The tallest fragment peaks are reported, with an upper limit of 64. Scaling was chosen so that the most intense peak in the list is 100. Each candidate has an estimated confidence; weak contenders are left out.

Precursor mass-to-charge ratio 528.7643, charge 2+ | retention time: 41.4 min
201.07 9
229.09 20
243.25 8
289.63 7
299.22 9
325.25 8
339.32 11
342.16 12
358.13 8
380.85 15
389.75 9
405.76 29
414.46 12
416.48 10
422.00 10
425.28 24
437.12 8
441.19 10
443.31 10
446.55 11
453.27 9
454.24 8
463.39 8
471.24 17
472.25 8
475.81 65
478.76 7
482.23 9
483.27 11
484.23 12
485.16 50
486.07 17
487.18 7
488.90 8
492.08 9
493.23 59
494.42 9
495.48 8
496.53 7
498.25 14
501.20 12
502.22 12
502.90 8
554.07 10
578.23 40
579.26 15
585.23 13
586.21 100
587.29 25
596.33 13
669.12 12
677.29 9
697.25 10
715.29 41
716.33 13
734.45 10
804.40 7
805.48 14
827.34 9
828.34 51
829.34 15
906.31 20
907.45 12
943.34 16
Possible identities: {"IDLETGENR[Label:13C(6)15N(4)]": "very high"}
Elemental formula: C36[13C]6H71N9[15N]4O18
Mass error: +1.7 ppm
Share of listed intensity explained: 41%
Cleavages seen: 6 of 8
Source protein: Prolow-density lipoprotein receptor-related protein 1 (LRP1, Q07954)
Residues: 2079-2087
Observed mass: 1055.514 Da
Assignments: 299.22 = y2; 485.16 = y4; 243.25 = y4²⁺; 586.21 = y5; 715.29 = y6; 358.13 = y6²⁺; 828.34 = y7; 943.34 = y8; 229.09 = b2; 342.16 = b3; 471.24 = b4; 697.25 = y6-H2O; 463.39 = y8-H2O²⁺; 453.27 = b4-H2O; 201.07 = a2; 486.07 = y4 M+1; 587.29 = y5 M+1; 716.33 = y6 M+1; 829.34 = y7 M+1

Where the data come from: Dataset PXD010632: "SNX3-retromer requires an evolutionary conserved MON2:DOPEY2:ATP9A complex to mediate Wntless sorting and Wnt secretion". The sample under study is from Homo sapiens. The study identifies interaction partners of the retromer-associated sorting nexin SNX3 in human cells to understand how SNX3-retromer sorts the Wnt chaperone Wntless. GFP, GFP-SNX3 and GFP-SNX12 expressing RPE-1 cells were SILAC-labelled, immunoisolated with GFP traps, pooled and analysed together in one multiplexed LC-MS/MS dataset. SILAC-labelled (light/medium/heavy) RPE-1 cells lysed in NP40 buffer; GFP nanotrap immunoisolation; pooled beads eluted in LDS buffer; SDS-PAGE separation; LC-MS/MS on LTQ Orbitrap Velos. Sample details: strain: RPE-1; material: cell lysate; extract: GFP nanotrap immunoprecipitation; silac channels: GFP (light), GFP-SNX3 (medium), GFP-SNX12 (heavy). The enzyme used for digestion was trypsin. Data were collected with CID fragmentation on LTQ Orbitrap Velos. Fragment masses are of low resolution, good to about 0.5 m/z.